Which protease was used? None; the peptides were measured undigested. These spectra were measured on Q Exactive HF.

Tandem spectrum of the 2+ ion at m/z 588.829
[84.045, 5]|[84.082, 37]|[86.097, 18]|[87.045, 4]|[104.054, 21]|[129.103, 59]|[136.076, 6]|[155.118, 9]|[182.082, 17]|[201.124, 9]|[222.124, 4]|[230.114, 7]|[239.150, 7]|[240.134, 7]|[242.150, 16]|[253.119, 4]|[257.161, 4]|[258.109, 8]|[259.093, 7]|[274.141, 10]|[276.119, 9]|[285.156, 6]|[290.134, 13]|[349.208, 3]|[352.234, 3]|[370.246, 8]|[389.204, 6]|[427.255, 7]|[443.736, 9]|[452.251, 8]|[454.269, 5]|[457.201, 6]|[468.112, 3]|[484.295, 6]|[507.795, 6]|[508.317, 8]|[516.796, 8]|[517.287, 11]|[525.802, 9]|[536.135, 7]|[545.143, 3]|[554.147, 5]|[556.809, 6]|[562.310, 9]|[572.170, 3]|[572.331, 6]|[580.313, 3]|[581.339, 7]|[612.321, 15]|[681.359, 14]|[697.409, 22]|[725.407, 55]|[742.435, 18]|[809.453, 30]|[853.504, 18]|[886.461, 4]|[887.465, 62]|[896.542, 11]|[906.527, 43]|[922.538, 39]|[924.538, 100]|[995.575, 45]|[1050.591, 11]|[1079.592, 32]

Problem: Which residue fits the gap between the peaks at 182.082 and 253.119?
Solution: With a residue mass of 71.037, alanine (A) matches the gap of 71.037.

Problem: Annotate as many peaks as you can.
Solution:
y1: 182.082
y2: 253.119
y4: 452.251
b5: 612.321
b6: 725.407
b7: 853.504
b7²⁺: 427.255
b8: 924.538
b9: 995.575
b8-H2O: 906.527
a6: 697.409
a8: 896.542
precursor-NH3²⁺: 580.313
int QIK: 370.246
imm(Q-NH3): 84.045
imm(K-NH3): 84.082
imm(L/I): 86.097
imm(Y): 136.076

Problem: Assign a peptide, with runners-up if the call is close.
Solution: AQRQQIKAAY
Chance of being right: 99%
Not ruled out: n/a

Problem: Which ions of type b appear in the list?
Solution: b5, b6, b7, b8 and b9.

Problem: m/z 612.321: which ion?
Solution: m/z 612.321: b5, the first 5 residues (AQRQQ), charge 1+.

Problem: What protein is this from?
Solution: Annexin A1 (ANXA1, P04083), residues 75 to 84.